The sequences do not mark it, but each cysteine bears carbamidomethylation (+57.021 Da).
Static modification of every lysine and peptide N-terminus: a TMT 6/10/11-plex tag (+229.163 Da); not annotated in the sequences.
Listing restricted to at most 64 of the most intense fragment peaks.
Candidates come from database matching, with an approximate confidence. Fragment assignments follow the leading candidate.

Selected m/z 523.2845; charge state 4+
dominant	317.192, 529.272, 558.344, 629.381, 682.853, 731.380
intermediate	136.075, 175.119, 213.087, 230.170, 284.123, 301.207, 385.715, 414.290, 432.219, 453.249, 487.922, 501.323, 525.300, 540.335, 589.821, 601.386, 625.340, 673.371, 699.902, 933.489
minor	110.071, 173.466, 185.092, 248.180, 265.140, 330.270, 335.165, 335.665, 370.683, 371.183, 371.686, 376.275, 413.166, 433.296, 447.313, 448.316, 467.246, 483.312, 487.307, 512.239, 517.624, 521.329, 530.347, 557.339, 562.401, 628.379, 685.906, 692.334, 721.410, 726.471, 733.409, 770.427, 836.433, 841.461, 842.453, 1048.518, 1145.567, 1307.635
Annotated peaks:
| m/z | ion |
|---|---|
| 175.119 | y_1 +R |
| 317.192 | y_3 +AA |
| 432.219 | y_4 +N[+0.9840] |
| 529.272 | y_5 +P |
| 265.140 | y_5(2+) |
| 692.334 | y_6 +Y |
| 525.300 | y_7(2+) +K |
| 589.821 | y_8(2+) +E |
| 625.340 | y_9(2+) +A |
| 682.853 | y_10(2+) +D |
| 731.380 | y_11(2+) +P |
| 487.922 | y_11(3+) |
| 301.207 | b_1 +A |
| 414.290 | b_2 +L |
| 501.323 | b_3 +S |
| 558.344 | b_4 +G |
| 629.381 | b_5 +A |
| 841.461 | b_7 +PD |
| 699.902 | b_10(2+) +AEK |
| 483.312 | b_3-18 |
| 540.335 | b_4-18 |
| 530.347 | a_4 |
| 601.386 | a_5 |
| 185.092 | internal PD-28 |
| 213.087 | internal PD |
| 284.123 | internal APD |
| 413.166 | internal PDAE |
| 487.307 | internal EK |
| 521.329 | internal KY |
| 673.371 | internal DAEK |
| 721.410 | internal AEKY |
| 733.409 | internal KYPN[+0.9840] |
| 770.427 | internal PDAEK |
| 933.489 | internal PDAEKY |
| 136.075 | imm. Y |
| 230.170 | whole tag |
Match: ALSGAPDAEKYPN[+0.9840]AAR (prob. 99%)
Modified residues: deamidation on N13 | Chemical formula: C86[13C]8H150N22[15N]2O29 | Theoretical neutral mass: 2089.1210 Da | Precursor mass error: -5.8 ppm | Bonds covered: 14 of 15 | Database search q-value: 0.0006 | Neutral mass: 2089.109 Da

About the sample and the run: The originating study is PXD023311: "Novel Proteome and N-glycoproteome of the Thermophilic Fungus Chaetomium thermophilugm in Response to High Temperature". The biological material was derived from Thermochaetoides thermophila. The sample: strain: CGMCC 3.17990; material: mycelium; medium: CCM medium; time: 3 days growth; temperature: 30, 50 and 55 °C mixed in one TMT set; fraction: 13. The proteins underwent trypsin digestion. Fragmentation was carried out by HCD, with Q Exactive Plus as the instrument.